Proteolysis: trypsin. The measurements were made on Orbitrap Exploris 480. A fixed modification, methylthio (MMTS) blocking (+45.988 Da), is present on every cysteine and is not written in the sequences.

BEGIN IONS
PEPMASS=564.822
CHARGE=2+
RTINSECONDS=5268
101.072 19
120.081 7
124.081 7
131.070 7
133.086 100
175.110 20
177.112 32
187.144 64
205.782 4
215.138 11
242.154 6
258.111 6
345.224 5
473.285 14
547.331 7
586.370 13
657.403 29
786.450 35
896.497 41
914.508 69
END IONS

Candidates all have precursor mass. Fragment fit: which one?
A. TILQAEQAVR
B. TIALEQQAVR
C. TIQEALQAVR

C
b and y ions that find a matching peak: 4 for A, 4 for B and 7 for C.

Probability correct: 99%
Ions assigned: 101.072 Imm-Q, 187.144 a2, 215.138 b2, 258.111 internal QE, 345.224 y3, 473.285 y4, 586.370 y5, 657.403 y6, 786.450 y7, 896.497 y8-H2O, 914.508 y8